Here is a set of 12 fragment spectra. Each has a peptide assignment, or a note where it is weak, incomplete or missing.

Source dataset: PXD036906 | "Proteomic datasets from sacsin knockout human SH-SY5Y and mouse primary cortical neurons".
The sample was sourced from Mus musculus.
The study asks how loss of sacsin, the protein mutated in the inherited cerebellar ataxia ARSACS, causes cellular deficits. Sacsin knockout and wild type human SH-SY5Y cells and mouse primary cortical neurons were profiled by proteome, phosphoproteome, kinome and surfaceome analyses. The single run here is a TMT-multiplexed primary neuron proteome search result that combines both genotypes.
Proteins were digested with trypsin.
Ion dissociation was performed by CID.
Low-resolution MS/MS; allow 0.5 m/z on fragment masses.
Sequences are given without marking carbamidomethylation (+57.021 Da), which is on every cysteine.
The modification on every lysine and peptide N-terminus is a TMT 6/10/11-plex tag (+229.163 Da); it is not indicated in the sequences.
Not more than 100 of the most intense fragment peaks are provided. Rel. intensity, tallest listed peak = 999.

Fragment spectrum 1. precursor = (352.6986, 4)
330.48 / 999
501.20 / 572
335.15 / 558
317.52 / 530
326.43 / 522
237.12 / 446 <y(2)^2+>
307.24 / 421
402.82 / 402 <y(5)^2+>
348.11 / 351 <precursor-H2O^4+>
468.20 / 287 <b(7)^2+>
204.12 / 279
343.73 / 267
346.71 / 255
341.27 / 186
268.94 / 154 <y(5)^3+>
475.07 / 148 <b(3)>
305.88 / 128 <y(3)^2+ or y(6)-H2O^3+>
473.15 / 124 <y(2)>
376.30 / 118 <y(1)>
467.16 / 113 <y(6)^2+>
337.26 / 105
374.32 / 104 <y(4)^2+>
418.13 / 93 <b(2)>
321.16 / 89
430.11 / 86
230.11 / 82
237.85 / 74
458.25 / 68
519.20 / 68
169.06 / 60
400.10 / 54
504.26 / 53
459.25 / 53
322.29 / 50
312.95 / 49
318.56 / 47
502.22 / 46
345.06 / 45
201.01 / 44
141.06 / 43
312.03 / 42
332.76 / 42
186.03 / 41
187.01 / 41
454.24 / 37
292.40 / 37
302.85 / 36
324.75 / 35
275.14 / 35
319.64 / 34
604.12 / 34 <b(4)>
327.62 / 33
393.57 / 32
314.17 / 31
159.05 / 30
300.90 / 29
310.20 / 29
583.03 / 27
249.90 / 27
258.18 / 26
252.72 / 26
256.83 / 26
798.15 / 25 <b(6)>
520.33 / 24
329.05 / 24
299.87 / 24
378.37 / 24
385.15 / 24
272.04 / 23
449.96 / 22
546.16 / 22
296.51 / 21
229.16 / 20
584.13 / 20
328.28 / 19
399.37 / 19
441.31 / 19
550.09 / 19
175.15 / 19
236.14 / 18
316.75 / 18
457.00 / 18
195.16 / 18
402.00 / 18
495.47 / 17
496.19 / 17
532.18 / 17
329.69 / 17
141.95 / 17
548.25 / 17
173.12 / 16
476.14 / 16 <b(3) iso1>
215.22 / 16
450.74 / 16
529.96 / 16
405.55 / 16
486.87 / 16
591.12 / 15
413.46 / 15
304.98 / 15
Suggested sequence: TSGEGHHPK - probable
Cleavages seen: 7 of 8; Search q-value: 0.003; Neutral mass: 1406.765 Da; Order not shown by the fragments: T1-S2

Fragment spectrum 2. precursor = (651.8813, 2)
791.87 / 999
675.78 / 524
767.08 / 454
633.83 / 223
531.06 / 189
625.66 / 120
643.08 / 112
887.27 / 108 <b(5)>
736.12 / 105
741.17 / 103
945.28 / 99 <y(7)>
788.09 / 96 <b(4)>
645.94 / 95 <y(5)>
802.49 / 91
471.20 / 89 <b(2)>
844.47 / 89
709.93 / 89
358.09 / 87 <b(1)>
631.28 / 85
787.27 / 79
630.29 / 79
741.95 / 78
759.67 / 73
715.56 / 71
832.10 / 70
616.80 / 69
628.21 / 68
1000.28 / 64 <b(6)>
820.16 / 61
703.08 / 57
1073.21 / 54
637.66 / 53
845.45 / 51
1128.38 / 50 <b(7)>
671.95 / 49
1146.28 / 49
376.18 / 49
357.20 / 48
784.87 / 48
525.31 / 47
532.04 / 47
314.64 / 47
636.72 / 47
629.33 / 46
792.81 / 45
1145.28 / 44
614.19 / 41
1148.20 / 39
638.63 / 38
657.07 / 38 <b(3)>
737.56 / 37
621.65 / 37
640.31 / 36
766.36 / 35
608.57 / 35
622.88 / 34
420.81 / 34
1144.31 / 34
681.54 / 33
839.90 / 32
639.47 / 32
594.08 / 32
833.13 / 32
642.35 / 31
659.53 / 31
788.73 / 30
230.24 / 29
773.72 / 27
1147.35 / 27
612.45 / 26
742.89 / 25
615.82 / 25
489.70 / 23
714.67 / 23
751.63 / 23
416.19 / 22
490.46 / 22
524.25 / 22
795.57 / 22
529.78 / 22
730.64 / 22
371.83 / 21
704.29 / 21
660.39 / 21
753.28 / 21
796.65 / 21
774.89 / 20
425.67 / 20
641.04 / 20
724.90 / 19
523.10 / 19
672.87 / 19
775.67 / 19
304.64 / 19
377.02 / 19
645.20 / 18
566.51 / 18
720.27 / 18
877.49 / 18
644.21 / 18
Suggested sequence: QLWMVLQR - probable
Cleavages seen: 7 of 7; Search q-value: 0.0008; Neutral mass: 1301.748 Da; Order not shown by the fragments: none

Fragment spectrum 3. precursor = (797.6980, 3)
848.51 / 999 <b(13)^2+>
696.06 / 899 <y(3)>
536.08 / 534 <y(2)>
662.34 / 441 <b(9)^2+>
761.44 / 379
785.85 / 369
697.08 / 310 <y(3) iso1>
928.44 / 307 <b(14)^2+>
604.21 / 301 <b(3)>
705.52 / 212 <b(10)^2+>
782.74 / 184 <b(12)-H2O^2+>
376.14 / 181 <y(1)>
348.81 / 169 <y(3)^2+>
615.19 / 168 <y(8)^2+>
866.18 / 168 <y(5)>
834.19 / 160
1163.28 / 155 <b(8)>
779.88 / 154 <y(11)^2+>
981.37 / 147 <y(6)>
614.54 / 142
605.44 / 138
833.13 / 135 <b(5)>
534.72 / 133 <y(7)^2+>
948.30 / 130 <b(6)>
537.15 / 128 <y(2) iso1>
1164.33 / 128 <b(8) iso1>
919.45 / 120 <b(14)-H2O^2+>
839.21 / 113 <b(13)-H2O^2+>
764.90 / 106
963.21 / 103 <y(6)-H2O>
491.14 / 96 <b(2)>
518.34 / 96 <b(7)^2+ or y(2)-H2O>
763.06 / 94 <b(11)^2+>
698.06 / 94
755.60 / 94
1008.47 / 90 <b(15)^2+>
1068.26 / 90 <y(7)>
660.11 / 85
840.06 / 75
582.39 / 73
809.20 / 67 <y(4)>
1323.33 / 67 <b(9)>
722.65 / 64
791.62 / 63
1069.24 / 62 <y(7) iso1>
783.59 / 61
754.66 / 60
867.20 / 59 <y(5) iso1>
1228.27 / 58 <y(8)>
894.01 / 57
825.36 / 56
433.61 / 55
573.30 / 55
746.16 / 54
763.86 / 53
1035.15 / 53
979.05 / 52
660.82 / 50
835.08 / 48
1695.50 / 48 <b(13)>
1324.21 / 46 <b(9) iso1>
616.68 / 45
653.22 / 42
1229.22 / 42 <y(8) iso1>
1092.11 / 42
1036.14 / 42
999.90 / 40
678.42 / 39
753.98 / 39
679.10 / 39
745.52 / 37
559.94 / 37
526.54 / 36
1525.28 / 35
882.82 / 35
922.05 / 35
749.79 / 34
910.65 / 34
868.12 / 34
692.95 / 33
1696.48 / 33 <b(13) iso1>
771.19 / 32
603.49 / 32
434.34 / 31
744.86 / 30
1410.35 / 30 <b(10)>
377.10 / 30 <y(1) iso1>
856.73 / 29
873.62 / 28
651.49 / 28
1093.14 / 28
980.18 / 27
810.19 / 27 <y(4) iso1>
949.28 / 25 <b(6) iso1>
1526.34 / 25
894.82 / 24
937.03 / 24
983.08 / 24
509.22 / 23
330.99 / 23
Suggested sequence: CTLTQDSQCSDGLCCK - secure
Cleavages seen: 12 of 15; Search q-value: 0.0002; Neutral mass: 2390.072 Da; Order not shown by the fragments: C1-T2, T4-Q5, S7-Q8

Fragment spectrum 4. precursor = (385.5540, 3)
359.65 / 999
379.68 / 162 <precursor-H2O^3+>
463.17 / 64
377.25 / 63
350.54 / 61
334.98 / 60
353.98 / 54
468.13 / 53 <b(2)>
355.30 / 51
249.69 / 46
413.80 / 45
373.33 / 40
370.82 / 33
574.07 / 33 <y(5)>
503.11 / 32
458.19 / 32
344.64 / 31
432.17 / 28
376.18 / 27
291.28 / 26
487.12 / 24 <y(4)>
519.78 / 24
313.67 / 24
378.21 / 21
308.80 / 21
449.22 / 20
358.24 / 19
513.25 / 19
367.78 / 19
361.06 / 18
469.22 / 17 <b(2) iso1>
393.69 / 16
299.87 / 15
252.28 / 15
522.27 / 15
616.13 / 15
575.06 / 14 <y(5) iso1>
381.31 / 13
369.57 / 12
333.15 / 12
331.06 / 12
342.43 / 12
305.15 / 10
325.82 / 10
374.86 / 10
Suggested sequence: THLSQSPR - favoured
Neutral mass: 1153.640 Da

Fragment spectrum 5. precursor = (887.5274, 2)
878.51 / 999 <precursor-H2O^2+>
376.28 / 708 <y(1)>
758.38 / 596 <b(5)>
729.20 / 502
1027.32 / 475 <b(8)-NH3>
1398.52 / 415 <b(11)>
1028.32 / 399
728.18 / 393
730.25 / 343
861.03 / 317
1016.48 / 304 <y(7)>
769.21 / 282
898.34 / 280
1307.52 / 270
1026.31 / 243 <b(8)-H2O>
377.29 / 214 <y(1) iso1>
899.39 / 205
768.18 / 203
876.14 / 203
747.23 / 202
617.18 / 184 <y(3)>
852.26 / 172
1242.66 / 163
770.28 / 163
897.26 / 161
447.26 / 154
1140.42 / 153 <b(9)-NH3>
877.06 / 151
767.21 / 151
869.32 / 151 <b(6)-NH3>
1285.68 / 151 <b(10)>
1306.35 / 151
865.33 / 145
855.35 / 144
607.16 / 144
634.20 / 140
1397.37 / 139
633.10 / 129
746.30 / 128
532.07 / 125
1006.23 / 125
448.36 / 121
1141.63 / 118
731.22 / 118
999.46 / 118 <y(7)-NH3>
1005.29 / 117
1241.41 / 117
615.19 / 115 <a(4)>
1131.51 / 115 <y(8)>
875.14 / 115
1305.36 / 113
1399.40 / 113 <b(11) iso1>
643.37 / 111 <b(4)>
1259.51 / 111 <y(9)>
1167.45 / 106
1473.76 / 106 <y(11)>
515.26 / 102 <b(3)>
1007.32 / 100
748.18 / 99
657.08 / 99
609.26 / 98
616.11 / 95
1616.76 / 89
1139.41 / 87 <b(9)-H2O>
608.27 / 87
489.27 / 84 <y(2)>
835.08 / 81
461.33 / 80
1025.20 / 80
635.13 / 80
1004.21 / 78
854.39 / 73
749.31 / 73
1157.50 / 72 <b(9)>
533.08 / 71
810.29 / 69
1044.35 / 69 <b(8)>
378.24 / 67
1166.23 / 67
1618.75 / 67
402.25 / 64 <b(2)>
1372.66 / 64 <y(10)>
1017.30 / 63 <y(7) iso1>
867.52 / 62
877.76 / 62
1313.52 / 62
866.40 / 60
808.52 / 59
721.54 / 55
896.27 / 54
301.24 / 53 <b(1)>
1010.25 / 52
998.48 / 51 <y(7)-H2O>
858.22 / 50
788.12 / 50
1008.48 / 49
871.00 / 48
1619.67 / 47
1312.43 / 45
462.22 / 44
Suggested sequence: ATIQDQGTLQIK - secure
Cleavages seen: 9 of 11; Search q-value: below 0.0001; Neutral mass: 1773.040 Da; Order not shown by the fragments: Q6-T8

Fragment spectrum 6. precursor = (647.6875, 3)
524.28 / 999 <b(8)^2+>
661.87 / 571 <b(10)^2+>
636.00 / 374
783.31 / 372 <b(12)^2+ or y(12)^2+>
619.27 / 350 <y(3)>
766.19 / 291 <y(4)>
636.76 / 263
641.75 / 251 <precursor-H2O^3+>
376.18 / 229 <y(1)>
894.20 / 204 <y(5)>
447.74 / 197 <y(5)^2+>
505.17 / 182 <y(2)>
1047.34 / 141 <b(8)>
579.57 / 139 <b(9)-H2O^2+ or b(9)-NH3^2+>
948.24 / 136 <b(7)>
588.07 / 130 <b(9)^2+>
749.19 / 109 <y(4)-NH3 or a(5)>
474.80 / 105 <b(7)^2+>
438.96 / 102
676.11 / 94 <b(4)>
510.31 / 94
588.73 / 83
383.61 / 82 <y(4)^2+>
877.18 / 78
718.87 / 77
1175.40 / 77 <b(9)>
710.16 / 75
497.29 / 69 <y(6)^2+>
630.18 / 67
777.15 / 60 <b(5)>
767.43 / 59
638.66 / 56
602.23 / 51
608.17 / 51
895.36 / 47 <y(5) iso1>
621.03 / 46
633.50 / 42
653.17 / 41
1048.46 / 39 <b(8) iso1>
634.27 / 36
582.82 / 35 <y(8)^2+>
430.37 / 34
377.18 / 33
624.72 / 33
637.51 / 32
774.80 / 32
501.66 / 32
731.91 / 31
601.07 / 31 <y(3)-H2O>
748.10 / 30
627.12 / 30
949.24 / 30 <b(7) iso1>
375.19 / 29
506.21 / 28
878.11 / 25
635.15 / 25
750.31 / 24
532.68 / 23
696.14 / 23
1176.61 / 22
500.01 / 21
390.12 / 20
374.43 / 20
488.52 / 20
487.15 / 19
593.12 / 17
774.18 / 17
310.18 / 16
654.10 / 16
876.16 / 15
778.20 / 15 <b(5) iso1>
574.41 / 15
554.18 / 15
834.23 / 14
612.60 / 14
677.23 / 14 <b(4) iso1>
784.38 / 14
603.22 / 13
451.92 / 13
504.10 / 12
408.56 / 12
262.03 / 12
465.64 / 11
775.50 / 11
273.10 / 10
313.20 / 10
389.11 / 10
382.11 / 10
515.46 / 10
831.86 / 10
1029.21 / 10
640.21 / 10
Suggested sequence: FEGLTGNVQFNEK - secure
Cleavages seen: 8 of 12; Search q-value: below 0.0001; Neutral mass: 1940.041 Da; Order not shown by the fragments: F1-L4, G6-N7

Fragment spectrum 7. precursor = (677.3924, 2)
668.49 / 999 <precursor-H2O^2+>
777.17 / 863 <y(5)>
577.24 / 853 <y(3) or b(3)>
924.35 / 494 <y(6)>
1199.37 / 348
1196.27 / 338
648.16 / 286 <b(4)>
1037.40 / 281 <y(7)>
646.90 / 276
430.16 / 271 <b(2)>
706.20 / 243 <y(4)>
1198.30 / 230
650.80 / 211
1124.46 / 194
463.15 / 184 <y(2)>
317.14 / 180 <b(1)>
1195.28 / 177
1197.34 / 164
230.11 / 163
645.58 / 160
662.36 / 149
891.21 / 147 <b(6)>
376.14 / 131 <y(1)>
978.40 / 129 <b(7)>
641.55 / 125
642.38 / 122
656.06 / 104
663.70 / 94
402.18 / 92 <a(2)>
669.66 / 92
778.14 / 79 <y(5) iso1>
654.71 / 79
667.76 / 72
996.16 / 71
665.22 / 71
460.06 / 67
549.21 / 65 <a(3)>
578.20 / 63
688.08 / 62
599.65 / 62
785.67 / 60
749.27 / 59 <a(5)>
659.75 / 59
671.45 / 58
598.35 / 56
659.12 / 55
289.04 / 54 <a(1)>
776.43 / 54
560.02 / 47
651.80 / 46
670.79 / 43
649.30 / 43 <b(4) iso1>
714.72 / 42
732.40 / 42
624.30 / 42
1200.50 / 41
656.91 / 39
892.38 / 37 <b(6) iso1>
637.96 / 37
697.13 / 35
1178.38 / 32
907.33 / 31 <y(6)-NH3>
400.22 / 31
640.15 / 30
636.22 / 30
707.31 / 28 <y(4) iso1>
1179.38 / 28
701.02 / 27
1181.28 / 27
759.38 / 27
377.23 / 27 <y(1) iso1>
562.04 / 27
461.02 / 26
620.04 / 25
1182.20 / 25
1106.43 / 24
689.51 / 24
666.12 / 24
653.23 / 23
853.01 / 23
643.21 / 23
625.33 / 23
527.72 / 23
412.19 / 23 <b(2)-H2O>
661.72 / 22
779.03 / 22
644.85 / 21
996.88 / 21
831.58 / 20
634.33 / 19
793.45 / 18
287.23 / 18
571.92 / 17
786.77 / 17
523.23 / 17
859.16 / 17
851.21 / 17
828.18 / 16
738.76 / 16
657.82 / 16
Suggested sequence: SLFAENSK - secure
Cleavages seen: 6 of 7; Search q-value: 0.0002; Neutral mass: 1352.770 Da; Order not shown by the fragments: E5-N6

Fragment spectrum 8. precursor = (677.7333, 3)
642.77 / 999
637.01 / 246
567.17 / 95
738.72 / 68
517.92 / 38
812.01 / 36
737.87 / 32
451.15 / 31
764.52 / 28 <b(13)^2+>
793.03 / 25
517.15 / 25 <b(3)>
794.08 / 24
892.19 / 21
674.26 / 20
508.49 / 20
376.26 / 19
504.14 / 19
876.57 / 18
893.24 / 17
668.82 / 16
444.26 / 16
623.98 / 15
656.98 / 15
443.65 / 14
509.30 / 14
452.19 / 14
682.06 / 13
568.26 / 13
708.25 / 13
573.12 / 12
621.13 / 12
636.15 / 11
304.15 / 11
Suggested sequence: STVDSLLQANVGLQK - probable
Cleavages seen: 2 of 14; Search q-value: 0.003; Neutral mass: 2030.178 Da; Order not shown by the fragments: S1-V3, D4-L13, Q14-K15

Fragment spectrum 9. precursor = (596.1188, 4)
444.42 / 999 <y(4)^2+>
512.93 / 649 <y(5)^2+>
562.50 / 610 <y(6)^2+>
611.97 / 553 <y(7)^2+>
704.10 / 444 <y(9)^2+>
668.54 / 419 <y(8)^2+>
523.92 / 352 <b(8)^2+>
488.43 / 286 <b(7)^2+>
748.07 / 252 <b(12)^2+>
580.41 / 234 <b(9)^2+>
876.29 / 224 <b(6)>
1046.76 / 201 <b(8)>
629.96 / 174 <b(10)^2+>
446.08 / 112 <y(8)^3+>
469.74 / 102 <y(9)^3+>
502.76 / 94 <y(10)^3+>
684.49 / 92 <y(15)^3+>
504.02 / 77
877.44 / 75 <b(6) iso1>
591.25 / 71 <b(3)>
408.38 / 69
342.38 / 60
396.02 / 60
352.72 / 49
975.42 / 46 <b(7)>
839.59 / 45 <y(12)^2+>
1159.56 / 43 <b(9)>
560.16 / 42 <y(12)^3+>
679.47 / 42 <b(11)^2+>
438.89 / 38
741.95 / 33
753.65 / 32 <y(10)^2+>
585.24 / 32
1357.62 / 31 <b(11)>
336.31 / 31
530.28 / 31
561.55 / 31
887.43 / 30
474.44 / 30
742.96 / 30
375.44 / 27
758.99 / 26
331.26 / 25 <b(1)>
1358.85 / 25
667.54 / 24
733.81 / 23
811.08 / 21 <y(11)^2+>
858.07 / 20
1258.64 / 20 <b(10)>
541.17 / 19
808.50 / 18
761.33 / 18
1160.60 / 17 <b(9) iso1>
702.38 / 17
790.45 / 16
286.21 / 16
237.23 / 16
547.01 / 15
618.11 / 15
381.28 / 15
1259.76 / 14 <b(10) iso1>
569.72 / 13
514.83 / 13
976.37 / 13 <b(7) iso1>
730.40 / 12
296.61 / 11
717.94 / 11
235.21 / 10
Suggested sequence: TPYLGDVAIVVHPGKK - secure
Cleavages seen: 11 of 15; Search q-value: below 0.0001; Neutral mass: 2380.446 Da; Order not shown by the fragments: P2-Y3, P13-K16

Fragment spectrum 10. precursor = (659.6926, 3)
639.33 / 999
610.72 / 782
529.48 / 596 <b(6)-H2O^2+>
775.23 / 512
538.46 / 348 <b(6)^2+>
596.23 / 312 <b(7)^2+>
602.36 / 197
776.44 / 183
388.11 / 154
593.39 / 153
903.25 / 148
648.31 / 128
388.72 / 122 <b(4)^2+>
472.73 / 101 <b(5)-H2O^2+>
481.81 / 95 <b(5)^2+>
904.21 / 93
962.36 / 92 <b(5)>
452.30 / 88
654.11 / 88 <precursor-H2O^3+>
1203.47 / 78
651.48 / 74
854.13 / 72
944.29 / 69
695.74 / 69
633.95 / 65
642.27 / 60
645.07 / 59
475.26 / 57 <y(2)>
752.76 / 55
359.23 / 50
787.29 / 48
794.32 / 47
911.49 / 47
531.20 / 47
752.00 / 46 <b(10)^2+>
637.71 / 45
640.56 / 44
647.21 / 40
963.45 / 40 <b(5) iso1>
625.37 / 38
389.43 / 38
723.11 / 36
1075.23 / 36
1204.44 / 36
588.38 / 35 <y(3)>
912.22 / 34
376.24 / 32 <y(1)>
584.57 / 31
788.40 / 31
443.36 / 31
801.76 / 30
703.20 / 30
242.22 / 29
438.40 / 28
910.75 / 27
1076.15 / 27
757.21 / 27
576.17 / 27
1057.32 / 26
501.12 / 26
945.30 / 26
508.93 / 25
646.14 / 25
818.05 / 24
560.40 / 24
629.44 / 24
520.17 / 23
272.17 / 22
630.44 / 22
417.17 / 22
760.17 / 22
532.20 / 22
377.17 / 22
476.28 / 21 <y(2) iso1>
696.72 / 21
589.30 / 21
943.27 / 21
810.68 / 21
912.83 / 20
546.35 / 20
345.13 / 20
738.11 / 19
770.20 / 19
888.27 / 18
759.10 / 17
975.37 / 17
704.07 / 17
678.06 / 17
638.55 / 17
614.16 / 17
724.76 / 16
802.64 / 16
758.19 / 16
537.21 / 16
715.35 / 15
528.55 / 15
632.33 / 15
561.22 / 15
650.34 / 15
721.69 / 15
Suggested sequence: DRCDWIDQAIVK - secure
Cleavages seen: 7 of 11; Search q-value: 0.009; Neutral mass: 1976.056 Da; Order not shown by the fragments: D1-D4, Q8-A9

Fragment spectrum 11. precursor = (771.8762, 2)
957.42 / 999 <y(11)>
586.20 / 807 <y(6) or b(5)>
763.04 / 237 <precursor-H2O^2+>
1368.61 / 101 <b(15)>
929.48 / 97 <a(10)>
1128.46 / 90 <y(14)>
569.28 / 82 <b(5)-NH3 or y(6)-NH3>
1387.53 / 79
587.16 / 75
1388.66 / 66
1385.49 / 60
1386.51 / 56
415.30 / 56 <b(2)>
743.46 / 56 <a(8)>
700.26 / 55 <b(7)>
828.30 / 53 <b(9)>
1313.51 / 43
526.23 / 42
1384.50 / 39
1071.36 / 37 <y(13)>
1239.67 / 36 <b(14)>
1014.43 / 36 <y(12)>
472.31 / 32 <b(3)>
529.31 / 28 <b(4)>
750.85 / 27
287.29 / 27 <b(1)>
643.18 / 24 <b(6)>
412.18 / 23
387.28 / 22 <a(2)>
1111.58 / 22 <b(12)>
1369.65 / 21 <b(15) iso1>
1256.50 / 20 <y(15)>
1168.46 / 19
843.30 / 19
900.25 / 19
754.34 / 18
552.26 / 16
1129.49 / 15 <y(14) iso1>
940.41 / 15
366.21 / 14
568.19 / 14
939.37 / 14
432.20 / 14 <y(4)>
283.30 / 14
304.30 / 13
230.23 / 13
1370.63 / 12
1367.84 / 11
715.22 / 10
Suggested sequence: GQGGGGGAGEPGGAER - secure
Cleavages seen: 11 of 15; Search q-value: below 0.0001; Neutral mass: 1541.738 Da; Order not shown by the fragments: A8-G9, E10-G12, G13-A14

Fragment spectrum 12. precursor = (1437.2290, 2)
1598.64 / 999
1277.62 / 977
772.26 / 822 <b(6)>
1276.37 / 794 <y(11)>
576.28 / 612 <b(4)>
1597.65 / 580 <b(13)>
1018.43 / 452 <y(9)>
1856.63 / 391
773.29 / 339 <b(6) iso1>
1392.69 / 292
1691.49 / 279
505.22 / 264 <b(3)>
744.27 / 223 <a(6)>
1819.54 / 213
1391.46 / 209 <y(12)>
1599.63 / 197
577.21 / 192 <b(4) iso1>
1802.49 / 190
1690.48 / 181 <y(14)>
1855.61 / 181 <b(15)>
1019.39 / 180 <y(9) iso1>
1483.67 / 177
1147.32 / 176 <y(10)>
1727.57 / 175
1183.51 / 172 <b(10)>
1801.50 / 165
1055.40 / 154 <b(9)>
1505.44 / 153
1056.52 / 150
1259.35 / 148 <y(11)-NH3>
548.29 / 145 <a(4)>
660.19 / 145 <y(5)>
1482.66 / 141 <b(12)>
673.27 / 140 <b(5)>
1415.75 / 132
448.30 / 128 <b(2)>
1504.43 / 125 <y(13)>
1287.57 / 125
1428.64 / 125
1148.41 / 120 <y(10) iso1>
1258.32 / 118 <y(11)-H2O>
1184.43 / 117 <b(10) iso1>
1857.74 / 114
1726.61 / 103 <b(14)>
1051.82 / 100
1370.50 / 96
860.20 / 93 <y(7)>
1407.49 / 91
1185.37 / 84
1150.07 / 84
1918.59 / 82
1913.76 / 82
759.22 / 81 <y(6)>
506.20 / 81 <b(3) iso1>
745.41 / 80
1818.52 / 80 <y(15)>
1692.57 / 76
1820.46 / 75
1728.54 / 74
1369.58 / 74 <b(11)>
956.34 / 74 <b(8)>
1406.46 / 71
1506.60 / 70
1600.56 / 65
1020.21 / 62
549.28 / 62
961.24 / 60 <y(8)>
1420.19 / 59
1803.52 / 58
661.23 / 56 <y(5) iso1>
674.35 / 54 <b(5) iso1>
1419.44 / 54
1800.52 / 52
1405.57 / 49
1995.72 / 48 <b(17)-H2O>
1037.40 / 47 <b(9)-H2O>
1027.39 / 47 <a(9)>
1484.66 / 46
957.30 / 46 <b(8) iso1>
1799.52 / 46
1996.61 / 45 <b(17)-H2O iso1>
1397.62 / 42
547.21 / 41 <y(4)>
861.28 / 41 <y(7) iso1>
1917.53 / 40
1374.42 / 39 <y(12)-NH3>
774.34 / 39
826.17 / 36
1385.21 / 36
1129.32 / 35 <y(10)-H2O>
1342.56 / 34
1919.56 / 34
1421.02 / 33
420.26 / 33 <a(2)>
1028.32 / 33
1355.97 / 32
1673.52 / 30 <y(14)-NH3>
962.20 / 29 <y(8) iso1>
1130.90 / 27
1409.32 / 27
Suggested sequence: AFGAPVPSVQWLDEEGTTVLQDER - secure
Cleavages seen: 18 of 23; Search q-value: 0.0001; Neutral mass: 2872.443 Da; Order not shown by the fragments: A1-F2, P7-S8, Q21-R24